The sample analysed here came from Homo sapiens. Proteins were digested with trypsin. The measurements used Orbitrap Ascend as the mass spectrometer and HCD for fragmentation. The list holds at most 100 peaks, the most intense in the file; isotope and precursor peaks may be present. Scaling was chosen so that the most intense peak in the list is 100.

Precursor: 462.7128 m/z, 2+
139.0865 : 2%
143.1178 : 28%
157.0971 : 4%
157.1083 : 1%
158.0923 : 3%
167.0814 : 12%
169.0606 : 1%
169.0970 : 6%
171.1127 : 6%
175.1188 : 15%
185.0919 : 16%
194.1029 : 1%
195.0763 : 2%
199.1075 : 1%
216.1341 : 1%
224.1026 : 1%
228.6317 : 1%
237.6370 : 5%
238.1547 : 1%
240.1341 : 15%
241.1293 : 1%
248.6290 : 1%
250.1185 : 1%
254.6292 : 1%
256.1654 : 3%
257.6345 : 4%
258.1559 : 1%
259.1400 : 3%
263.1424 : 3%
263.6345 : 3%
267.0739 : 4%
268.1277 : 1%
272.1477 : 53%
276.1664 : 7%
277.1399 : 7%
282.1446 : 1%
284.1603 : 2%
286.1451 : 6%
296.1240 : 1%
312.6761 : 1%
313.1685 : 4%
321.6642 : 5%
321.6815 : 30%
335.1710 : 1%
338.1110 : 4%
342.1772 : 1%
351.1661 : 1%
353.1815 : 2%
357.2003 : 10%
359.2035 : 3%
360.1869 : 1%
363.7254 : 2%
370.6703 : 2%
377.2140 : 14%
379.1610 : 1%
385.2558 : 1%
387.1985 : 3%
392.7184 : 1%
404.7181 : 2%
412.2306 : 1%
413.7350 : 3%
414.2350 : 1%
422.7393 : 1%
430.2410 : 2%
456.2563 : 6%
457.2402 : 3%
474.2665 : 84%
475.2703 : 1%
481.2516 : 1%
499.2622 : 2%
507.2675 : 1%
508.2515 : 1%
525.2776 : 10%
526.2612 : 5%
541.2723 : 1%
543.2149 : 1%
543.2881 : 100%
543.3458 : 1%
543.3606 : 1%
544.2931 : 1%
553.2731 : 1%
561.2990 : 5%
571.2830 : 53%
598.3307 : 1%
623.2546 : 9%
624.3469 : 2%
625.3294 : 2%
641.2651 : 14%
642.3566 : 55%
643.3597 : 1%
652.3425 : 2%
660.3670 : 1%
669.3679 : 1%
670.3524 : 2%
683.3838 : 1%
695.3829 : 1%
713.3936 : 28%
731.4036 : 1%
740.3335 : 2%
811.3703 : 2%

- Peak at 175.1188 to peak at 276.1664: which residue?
  Measured gap 101.0476 versus residue mass 101.0477: a match to threonine (T).

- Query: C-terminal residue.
  The residue is arginine (R).

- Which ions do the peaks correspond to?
  int AV-CO at 143.12, a2 at 157.10, y1-H2O at 157.11, y1-NH3 at 158.09, b2-H2O at 167.08, int AV at 171.11, y1 at 175.12, b2 at 185.09, int PT at 199.11, y4-H2O++ at 228.63, y4++ at 237.64, a3 at 256.17, y2-H2O at 258.16, y2-NH3 at 259.14, int VS[Phospho] at 267.07, y5-H3PO4++ at 272.15, y2 at 276.17, b3 at 284.16, y6-H3PO4++ at 321.68, int AVS[Phospho] at 338.11, b4-H3PO4 at 353.18, y7-H3PO4++ at 357.20, y3-H2O at 359.20, y3-NH3 at 360.19, y6++ at 370.67, y3 at 377.21, y4-H2O at 456.26, y4-NH3 at 457.24, y4 at 474.27, y4 13C at 475.27, y5-H3PO4 at 543.29, y5-H3PO4 13C at 544.29, y5-H2O at 623.25, y5 at 641.27, y6-H3PO4 at 642.36, y6-H3PO4 13C at 643.36, y7-H3PO4 at 713.39, y6 at 740.33, y7 at 811.37

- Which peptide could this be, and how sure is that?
  [Acetyl]-AAVS[Phospho]PTTR (confidence 99%)

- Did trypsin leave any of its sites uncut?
  Missed cleavages: none.

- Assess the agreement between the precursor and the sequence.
  The theoretical value, m/z 462.7130, yields a relative error of -0.3 ppm.

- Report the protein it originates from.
  Zinc finger protein 2 (ZNF2, Q9BSG1), residues 2 to 9.